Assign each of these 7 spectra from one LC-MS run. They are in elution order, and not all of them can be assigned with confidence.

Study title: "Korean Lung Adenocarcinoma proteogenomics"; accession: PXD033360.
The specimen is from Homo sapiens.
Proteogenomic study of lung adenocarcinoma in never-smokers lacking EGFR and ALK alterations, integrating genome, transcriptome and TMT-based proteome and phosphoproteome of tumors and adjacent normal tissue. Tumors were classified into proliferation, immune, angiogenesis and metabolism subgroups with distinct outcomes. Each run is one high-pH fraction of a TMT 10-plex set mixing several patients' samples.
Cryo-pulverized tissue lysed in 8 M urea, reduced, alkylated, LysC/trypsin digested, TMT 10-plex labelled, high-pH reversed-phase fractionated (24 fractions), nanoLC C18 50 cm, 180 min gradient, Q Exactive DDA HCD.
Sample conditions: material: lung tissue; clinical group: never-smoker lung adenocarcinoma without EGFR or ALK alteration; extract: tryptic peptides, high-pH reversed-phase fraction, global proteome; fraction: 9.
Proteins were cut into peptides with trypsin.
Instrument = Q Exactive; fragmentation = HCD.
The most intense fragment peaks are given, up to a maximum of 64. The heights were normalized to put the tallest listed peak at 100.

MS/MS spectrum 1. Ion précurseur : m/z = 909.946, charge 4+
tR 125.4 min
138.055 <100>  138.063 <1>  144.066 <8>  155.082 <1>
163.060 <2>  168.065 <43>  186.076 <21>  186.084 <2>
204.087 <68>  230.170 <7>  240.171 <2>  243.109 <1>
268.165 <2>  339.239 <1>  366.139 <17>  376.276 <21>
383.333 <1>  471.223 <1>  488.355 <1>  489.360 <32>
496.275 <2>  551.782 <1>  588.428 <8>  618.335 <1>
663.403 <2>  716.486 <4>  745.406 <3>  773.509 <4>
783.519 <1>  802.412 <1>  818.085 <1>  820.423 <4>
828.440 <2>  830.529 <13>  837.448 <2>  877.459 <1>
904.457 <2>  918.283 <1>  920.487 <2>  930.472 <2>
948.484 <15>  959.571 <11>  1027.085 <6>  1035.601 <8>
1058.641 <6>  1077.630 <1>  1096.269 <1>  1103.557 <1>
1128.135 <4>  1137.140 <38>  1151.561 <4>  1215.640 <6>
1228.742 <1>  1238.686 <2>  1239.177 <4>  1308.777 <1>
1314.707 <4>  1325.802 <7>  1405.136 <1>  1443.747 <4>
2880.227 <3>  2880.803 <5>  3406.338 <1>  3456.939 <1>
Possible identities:
* [TMT6plex]-ANTTQPGIVEGGQVLK[TMT6plex] carrying about 1566 Da of N-glycan of unsettled composition, taking the precursor as the M+1 isotope peak, probable
Peak identities: 138.055 (ox HexNAc fragment), 144.066 (ox HexNAc fragment), 155.082 (internal-PG), 168.065 (ox HexNAc-2H2O), 186.076 (ox HexNAc-H2O), 204.087 (ox HexNAc), 230.170 (whole tag), 243.109 (internal-GGQ), 268.165 (internal-PGI), 366.139 (ox HexHexNAc), 376.276 (y1), 489.360 (y2), 496.275 (internal-PGIVE), 588.428 (y3), 663.403 (y11++), 716.486 (y4), 745.406 (b5), 773.509 (y5), 830.529 (y6), 959.571 (y7), 1035.601 (Y0++), 1058.641 (y8), 1137.140 (Y1++), 1228.742 (y10), 1238.686 (Y2++), 1308.777 (y11-NH3), 1325.802 (y11)

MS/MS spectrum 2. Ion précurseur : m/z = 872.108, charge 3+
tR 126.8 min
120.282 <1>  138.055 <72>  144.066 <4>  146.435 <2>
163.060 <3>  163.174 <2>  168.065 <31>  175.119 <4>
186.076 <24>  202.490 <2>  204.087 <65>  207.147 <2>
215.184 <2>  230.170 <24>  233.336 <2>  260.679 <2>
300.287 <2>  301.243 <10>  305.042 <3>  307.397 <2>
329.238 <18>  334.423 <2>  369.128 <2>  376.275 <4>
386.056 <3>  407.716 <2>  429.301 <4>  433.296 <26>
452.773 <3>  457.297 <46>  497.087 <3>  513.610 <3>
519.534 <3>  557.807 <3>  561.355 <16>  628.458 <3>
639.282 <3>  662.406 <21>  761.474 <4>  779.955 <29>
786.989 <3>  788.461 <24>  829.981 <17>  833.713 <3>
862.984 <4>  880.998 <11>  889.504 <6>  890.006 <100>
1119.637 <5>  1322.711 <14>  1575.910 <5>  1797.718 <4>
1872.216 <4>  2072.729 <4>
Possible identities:
* [TMT6plex]-VQPFNVTQGK[TMT6plex] carrying about 1038 Da of N-glycan of unsettled composition, probable
Peak identities: 138.055 (ox HexNAc fragment), 144.066 (ox HexNAc fragment), 168.065 (ox HexNAc-2H2O), 186.076 (ox HexNAc-H2O), 204.087 (ox HexNAc), 230.170 (whole tag), 301.243 (a1), 329.238 (b1), 376.275 (y1), 429.301 (a2), 433.296 (y2), 457.297 (b2), 561.355 (y3), 662.406 (y4), 761.474 (y5), 788.461 (Y0++), 890.006 (Y1++), 1119.637 (y8), 1575.910 (Y0)

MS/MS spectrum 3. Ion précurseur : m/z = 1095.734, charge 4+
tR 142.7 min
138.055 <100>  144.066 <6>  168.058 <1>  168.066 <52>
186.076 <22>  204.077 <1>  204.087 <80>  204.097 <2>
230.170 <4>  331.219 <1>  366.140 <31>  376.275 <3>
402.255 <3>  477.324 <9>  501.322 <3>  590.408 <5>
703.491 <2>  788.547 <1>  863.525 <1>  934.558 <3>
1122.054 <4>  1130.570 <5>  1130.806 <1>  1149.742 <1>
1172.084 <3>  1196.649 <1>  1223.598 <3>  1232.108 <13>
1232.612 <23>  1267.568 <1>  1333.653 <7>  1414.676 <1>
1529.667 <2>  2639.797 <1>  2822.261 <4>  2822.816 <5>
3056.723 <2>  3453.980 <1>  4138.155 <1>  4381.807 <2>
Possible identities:
* [TMT6plex]-TAVNC[Carbamidomethyl]SSDFDAC[Carbamidomethyl]LITK[TMT6plex], glycosylated (about 2118 Da of glycan, composition uncertain), taking the precursor as the M+2 isotope peak, probable
Peak identities: 138.055 (ox HexNAc fragment), 144.066 (ox HexNAc fragment), 168.066 (ox HexNAc-2H2O), 186.076 (ox HexNAc-H2O), 204.087 (ox HexNAc), 230.170 (whole tag), 331.219 (b1), 366.140 (ox HexHexNAc), 376.275 (y1), 402.255 (b2), 477.324 (y2), 501.322 (b3), 590.408 (y3), 703.491 (y4), 863.525 (y5), 934.558 (y6), 1130.570 (Y0++), 1196.649 (y8), 1232.108 (Y1++), 1232.612 (Y1++ isotope), 1333.653 (Y2++), 1414.676 (Y3++)

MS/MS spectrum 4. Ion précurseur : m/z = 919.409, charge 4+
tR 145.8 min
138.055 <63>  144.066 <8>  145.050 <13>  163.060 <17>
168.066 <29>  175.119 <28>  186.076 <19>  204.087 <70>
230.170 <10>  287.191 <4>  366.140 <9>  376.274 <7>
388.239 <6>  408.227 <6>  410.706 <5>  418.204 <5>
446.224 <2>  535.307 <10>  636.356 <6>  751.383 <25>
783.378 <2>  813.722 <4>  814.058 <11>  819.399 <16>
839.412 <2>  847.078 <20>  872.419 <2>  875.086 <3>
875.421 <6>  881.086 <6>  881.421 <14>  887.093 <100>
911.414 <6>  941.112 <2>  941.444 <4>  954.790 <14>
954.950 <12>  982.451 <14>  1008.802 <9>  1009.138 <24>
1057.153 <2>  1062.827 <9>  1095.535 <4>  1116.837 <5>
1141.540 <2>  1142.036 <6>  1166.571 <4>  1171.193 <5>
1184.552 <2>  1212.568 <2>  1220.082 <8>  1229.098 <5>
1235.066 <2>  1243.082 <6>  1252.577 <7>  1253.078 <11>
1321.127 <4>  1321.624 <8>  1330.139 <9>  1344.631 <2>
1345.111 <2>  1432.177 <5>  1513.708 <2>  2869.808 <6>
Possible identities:
* [TMT6plex]-GTFTDC[Carbamidomethyl]ALAN[Glycan:HexNAc2Hex5]MTEQIRQDR via the M+2 peak, probable
Calculated mass: 3671.6015 Da
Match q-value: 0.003
Protein match: Collagen alpha-2(VI) chain (COL6A2, P12110)
Location: 131-149
Peak identities: 138.055 (ox HexNAc fragment), 144.066 (ox HexNAc fragment), 168.066 (ox HexNAc-2H2O), 175.119 (y1), 186.076 (ox HexNAc-H2O), 204.087 (ox HexNAc), 230.170 (whole tag), 287.191 (b1), 366.140 (ox HexHexNAc), 388.239 (b2), 408.227 (y6++), 418.204 (y3), 535.307 (b3), 636.356 (b4), 751.383 (b5), 819.399 (Y0+++), 887.093 (Y1+++), 911.414 (b6), 954.790 (Y2+++), 982.451 (b7), 1008.802 (Y3+++), 1009.138 (Y3+++ isotope), 1062.827 (Y4+++), 1095.535 (b8), 1116.837 (Y5+++), 1141.540 (b18++), 1142.036 (b18++ isotope), 1166.571 (b9), 1330.139 (Y1++), 1344.631 (y11-NH3)

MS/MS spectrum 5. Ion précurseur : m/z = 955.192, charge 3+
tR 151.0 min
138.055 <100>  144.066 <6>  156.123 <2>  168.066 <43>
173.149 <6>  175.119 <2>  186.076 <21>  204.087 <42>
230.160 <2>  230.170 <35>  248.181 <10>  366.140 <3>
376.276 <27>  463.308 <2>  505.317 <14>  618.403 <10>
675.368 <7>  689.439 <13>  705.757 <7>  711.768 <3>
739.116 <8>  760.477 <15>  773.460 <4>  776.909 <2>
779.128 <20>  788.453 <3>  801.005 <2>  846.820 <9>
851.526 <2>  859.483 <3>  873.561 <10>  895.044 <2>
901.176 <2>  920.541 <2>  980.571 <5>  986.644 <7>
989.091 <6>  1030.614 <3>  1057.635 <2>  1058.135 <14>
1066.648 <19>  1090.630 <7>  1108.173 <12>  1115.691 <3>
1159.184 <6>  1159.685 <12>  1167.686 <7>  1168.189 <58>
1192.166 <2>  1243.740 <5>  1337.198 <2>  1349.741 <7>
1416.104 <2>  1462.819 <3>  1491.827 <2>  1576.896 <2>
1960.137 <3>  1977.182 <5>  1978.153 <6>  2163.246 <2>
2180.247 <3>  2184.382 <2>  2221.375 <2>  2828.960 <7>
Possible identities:
* [TMT6plex]-N[Glycan:HexNAc2Hex2]STK[TMT6plex]QEILAALEK[TMT6plex] via the M+1 peak, probable
Calculated mass: 2861.5465 Da
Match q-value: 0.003
Protein match: Prosaposin (PSAP, P07602)
Location: 426-438
Peak identities: 138.055 (ox HexNAc fragment), 144.066 (ox HexNAc fragment), 168.066 (ox HexNAc-2H2O), 186.076 (ox HexNAc-H2O), 204.087 (ox HexNAc), 230.170 (whole tag), 366.140 (ox HexHexNAc), 376.276 (y1), 505.317 (y2), 618.403 (y3), 689.439 (y4), 760.477 (y5), 779.128 (Y1+++), 801.005 (y10++), 846.820 (Y2+++), 851.526 (y11++), 873.561 (y6), 895.044 (y12++), 986.644 (y7), 1066.648 (Y0++), 1115.691 (y8), 1168.189 (Y1++), 1243.740 (y9)

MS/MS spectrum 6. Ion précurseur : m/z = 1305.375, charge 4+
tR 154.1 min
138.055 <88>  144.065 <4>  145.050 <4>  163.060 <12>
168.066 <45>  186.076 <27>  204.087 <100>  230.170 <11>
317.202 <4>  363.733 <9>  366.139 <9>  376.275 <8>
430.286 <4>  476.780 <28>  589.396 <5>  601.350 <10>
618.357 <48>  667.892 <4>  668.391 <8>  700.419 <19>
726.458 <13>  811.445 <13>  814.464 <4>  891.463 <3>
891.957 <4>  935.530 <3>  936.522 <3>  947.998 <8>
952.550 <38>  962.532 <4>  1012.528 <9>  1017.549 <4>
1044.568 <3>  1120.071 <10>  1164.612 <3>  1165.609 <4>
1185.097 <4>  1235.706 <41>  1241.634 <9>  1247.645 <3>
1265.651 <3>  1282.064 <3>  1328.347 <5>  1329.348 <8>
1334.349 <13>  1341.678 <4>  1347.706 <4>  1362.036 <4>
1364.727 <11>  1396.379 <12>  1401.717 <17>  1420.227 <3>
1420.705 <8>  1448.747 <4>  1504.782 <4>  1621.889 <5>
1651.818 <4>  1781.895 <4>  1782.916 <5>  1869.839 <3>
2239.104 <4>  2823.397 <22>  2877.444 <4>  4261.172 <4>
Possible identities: unknown

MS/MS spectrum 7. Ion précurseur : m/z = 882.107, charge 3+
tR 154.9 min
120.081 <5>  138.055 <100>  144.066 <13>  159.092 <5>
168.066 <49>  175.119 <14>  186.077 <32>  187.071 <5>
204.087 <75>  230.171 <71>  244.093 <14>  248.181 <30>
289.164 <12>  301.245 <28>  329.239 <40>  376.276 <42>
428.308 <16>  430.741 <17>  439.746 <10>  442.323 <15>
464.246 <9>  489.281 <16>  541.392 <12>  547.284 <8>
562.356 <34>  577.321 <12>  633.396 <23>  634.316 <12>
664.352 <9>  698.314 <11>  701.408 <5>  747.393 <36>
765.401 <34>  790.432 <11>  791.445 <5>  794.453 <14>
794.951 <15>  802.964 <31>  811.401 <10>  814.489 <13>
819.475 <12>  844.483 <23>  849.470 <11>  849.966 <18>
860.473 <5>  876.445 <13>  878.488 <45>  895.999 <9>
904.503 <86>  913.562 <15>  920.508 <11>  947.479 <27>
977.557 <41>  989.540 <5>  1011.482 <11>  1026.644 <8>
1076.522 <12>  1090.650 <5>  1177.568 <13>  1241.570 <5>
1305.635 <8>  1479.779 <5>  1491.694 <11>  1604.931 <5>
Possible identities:
* [TMT6plex]-VINETWAWK[TMT6plex] with an N-glycan of about 1038 Da, composition not settled, taking the precursor as the M+1 isotope peak, probable
Peak identities: 138.055 (ox HexNAc fragment), 144.066 (ox HexNAc fragment), 159.092 (Imm-W), 168.066 (ox HexNAc-2H2O), 186.077 (ox HexNAc-H2O), 204.087 (ox HexNAc), 230.171 (whole tag), 244.093 (internal-NE), 301.245 (a1), 329.239 (b1), 376.276 (y1), 442.323 (b2), 562.356 (y2), 633.396 (y3), 802.964 (Y0++), 819.475 (y4), 904.503 (Y1++), 1604.931 (Y0)